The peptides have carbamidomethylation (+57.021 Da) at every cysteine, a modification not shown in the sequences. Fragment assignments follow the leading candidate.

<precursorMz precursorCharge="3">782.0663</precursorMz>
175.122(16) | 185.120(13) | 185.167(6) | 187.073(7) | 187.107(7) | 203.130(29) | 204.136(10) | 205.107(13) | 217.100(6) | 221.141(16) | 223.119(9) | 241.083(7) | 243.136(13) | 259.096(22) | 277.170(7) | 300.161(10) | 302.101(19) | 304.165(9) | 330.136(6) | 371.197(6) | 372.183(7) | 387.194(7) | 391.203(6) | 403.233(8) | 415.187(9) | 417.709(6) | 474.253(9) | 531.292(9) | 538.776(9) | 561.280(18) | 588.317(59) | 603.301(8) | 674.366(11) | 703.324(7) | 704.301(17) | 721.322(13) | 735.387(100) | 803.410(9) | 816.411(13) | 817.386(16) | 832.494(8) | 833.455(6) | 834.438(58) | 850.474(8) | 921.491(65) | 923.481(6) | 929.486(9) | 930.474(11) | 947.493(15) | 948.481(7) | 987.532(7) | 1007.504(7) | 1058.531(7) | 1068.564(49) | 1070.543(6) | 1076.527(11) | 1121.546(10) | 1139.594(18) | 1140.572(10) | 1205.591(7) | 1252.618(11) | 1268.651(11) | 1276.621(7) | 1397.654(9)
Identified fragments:
| m/z | ion |
|---|---|
| 175.122 | y1 |
| 304.165 | y2 |
| 403.233 | y3 |
| 531.292 | y4 |
| 588.317 | y5 |
| 735.387 | y6 |
| 921.491 | y8 |
| 1068.564 | y9 |
| 1139.594 | y10 |
| 1268.651 | y11 |
| 391.203 | b3 |
| 721.322 | b6 |
| 947.493 | b8 |
| 1076.527 | b9 |
| 1205.591 | b10 |
| 1276.621 | b11 |
| 803.410 | y14-H2O(2+) |
| 703.324 | b6-H2O |
| 704.301 | b6-NH3 |
| 816.411 | b7-H2O |
| 817.386 | b7-NH3 |
| 929.486 | b8-H2O |
| 930.474 | b8-NH3 |
| 1058.531 | b9-H2O |
| 241.083 | int EE-H2O |
| 243.136 | int EL |
| 259.096 | int EE |
| 330.136 | int EEA |
| 372.183 | int LEE |
Likeliest peptide: QYVSNELLEEAFSVFGQVER, firm
Chemical formula: C105H158N26O35; Theoretical neutral mass: 2343.1383 Da; Intensity explained: 58%; Bond coverage: 13 of 19; Species: Homo sapiens; Observed mass: 2343.177 Da; Order not fixed by the main ion series: Q1-V3, S4-E6, S13-V14

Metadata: The sample comes from Homo sapiens. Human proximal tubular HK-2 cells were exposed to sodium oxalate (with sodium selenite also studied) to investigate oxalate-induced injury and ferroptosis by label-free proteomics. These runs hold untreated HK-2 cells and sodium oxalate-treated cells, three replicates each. Recorded for this sample: strain: HK-2; material: cells. Proteolysis was carried out with trypsin. Spectra were acquired by HCD fragmentation; the instrument was Q Exactive.